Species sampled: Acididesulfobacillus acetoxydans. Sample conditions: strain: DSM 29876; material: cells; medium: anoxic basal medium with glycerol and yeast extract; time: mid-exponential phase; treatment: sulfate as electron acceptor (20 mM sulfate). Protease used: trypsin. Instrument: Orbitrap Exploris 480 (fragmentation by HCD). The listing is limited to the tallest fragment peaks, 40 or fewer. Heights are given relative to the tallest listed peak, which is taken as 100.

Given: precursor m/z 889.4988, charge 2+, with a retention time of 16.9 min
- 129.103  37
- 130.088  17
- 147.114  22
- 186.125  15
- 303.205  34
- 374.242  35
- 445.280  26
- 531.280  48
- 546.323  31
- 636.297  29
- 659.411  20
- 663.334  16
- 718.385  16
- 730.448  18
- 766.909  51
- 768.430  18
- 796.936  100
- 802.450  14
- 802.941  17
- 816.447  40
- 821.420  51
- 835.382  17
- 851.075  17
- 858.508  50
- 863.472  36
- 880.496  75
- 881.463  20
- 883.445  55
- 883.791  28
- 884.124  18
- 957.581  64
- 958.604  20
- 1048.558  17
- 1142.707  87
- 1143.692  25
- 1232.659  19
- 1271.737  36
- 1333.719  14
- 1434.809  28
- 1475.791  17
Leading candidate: GKGTYEGKVQALTAAGVK, 99%
Mods: none | Calculated monoisotopic mass: 1776.9734 Da | Error: +5.4 ppm | Share of listed intensity explained: 73% | Cleavages seen: 15 of 17 | Protein: Succinate--CoA ligase [ADP-forming] subunit alpha (sucD, A0A8S0VX09) | Taxon: Acididesulfobacillus acetoxydans | Stretches of unproven order: G1-K2, G7-K8
Peak annotations:
y1 147.11
y3 303.21
y4 374.24
y5 445.28
y6 546.32
y7 659.41
y8 730.45
y9 858.51
y10 957.58
y12 1142.71
y13 1271.74
y14 1434.81
y15++ 768.43
y16++ 796.94
b2 186.13
b6 636.30
b8 821.42
b10 1048.56
b12 1232.66
b13 1333.72
b15 1475.79
b16++ 766.91
b17++ 816.45
y1-H2O 129.10
y1-NH3 130.09
prec-H2O++ 880.50